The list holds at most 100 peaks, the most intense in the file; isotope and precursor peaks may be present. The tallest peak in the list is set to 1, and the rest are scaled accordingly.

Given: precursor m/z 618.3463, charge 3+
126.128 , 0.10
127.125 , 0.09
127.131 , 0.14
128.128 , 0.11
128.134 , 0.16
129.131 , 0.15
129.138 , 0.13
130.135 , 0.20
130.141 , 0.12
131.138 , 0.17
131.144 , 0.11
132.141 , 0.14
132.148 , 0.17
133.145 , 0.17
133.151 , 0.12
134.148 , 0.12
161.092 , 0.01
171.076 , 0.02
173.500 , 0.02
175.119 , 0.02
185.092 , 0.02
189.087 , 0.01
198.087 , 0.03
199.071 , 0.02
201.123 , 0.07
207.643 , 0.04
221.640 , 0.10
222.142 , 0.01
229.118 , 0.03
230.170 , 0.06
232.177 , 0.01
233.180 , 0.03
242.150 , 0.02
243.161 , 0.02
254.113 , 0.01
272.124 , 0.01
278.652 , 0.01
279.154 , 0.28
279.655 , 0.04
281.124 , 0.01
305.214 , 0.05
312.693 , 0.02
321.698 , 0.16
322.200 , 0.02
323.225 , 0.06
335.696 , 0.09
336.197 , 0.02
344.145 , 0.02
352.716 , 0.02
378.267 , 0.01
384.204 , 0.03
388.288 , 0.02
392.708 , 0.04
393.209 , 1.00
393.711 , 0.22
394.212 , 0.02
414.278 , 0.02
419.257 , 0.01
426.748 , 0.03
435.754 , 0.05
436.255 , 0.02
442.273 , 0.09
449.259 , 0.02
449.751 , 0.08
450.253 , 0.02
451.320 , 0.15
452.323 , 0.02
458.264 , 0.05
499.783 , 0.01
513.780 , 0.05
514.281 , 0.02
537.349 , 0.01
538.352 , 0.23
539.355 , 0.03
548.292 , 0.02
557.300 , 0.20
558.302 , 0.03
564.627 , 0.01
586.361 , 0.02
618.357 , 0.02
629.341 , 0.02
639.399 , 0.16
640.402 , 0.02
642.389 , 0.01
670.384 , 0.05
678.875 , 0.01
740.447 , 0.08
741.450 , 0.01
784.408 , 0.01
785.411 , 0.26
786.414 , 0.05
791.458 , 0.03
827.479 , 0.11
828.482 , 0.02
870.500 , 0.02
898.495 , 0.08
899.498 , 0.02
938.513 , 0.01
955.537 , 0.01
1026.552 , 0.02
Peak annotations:
126.128  reporter
127.125  reporter
127.131  reporter
128.128  reporter
128.134  reporter
129.131  reporter
129.138  reporter
130.135  reporter
130.141  reporter
131.138  reporter
131.144  reporter
132.141  reporter
132.148  reporter
133.145  reporter
133.151  reporter
134.148  reporter
161.092  int(ST-CO)
171.076  int(ST-H2O)
189.087  int(ST)
201.123  int(DI-CO)
221.640  b1++
222.142  b1++ isotope
229.118  int(DI)
242.150  int(LQ)
279.154  b2++
279.655  b2++ isotope
305.214  whole tag
335.696  b3++
336.197  b3++ isotope
344.145  int(DID)
384.204  b4-H2O++
393.209  b4++
393.711  b4++ isotope
394.212  b4++ 2nd isotope
414.278  a1
442.273  b1
449.751  b5++
450.253  b5++ isotope
451.320  y1
452.323  y1 isotope
513.780  b6++
514.281  b6++ isotope
538.352  y2
539.355  y2 isotope
548.292  b7-H2O++
557.300  b2
558.302  b2 isotope
639.399  y3
640.402  y3 isotope
642.389  a3
670.384  b3
740.447  y4
741.450  y4 isotope
785.411  b4
786.414  b4 isotope
827.479  y5
828.482  y5 isotope
870.500  a5
898.495  b5
899.498  b5 isotope
938.513  y6-NH3
955.537  y6
1026.552  b6
First choice: [TMTpro]-HDIDLQSTTSK[TMTpro], probability 99%
Calculated monoisotopic mass: 1852.0187 Da; Error: -0.9 ppm; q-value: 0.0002; Stretches of unproven order: none

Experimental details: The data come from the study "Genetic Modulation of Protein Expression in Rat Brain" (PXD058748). Material from Rattus norvegicus was analysed. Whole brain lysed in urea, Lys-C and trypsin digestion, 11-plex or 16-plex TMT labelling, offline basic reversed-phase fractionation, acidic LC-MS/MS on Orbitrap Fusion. Sample details: material: whole brain. The protein sample was treated with trypsin for digestion. Run on Orbitrap Fusion, fragmented with HCD.